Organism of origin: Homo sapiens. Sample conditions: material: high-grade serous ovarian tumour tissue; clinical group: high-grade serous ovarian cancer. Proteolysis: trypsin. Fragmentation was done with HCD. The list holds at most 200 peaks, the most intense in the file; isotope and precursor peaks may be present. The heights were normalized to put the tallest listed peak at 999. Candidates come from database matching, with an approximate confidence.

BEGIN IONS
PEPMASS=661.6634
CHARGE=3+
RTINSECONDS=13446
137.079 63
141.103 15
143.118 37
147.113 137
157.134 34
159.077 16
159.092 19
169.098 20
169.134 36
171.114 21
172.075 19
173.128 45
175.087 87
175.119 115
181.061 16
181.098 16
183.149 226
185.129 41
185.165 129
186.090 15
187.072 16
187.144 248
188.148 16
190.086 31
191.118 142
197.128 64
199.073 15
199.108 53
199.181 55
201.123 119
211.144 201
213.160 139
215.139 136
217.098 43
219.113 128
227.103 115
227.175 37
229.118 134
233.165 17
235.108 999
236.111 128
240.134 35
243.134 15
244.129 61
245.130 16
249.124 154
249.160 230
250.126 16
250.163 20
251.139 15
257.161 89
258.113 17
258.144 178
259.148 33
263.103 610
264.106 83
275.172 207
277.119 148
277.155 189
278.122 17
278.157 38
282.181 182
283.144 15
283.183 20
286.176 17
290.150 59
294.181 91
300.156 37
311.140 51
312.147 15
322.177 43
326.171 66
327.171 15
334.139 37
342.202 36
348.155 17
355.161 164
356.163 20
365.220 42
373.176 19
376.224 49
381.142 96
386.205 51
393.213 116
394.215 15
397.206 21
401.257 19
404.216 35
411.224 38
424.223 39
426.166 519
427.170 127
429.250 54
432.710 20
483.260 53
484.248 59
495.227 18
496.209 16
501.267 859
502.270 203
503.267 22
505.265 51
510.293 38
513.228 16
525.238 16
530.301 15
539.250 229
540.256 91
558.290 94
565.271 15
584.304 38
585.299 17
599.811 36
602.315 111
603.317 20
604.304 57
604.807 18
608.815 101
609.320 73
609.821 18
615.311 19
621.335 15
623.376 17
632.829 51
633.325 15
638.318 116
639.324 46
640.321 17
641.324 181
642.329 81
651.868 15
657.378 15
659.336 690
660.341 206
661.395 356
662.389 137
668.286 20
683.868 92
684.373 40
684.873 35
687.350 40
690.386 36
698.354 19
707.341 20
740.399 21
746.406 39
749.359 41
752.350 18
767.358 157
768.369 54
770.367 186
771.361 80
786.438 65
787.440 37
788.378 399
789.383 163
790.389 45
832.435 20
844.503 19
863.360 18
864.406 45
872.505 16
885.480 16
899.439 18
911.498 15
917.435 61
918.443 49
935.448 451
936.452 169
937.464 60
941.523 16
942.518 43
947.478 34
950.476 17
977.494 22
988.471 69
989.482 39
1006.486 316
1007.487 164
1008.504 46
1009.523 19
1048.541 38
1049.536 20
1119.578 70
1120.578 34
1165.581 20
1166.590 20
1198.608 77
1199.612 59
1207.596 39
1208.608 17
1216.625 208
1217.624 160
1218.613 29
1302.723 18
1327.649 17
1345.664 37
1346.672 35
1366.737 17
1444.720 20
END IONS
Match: DFYIVEPLAFEGTPEQK (99%)
Molecular formula: C93H135N19O29
Error: +0.5 ppm
Bond coverage: 15 of 16
Protein match: Beta-hexosaminidase subunit alpha (HEXA, P06865)
Residues: 433-449
Organism: Homo sapiens
Explained peaks: a2+ at 235.108, y4+ at 501.267, y6+ at 659.336, b2+ at 263.103, b3+ at 426.166, y8+ at 935.448, y7+ at 788.378, y9+ at 1006.486, YI-CO internal at 249.160, b4+ at 539.250, PL-CO internal at 183.149, y11+ at 1216.625, y2+ at 275.172, y6+ 13C at 660.341, y4+ 13C at 502.270, PL internal at 211.144, YI internal at 277.155, y7-H2O+ at 770.367, PLA internal at 282.181, y6-H2O+ at 641.324, y2-NH3+ at 258.144, y8+ 13C at 936.452, y9+ 13C at 1007.487, PEQ internal at 355.161, y7+ 13C at 789.383, y11+ 13C at 1217.624, b6+ at 767.358, FE-CO internal at 249.124, FE internal at 277.119, AF-CO internal at 191.118, IV internal at 213.160, y1+ at 147.113, VE internal at 229.118, IV-CO internal at 185.165, a2+ 13C at 236.111, AF internal at 219.113, b3+ 13C at 427.170, VE-CO internal at 201.123, b5+ at 638.318, EP internal at 227.103, y5+ at 602.315, y11++ at 608.815, PLAFE internal at 558.290, b4+ 13C at 540.256, y2-H2O+ at 257.161, b2+ 13C at 264.106, y6-H2O+ 13C at 642.329, y11-H2O+ at 1198.608, y11++ 13C at 609.320, y10+ at 1119.578, y9-H2O+ at 988.471, VEP internal at 326.171, y8-H2O+ at 917.435, y11-H2O+ 13C at 1199.612, PLAF internal at 429.250, TP internal at 199.108, y4-H2O+ at 483.260, YIVE internal at 505.265, y3-H2O+ at 386.205, FY internal at 311.140, y8-H2O+ 13C at 918.443, YIV internal at 376.224, b5+ 13C at 639.324, b7+ at 864.406, y7+ 13C2 at 790.389, LA internal at 185.129, y9-H2O+ 13C at 989.482, FYI internal at 424.223, y5-H2O+ at 584.304, YI internal 13C at 278.157, EPLA internal at 411.224, b9+ at 1048.541, FEG internal at 334.139, y12+ at 1345.664, y11-H2O++ at 599.811, IVE internal at 342.202, y3+ at 404.216, y12+ 13C at 1346.672, y10+ 13C at 1120.578, LA-CO internal at 157.134, y2-NH3+ 13C at 259.148, b8+ at 977.494, TP-CO internal at 171.114, PLA internal 13C at 283.183, b9+ 13C at 1049.536, y13+ at 1444.720, y5+ 13C at 603.317, YI-CO internal 13C at 250.163, PEQ internal 13C at 356.163, PLAFEG internal at 615.311, y11++ 13C2 at 609.821, y9-NH3++ at 495.227, FE internal 13C at 278.122, b5+ 13C2 at 640.321, AFE internal at 348.155, y12-H2O+ at 1327.649, EG internal at 187.072, GT internal at 159.077, TP-H2O internal at 181.098, FE-CO internal 13C at 250.126, VEP internal 13C at 327.171, FY-CO internal at 283.144, y4++ at 251.139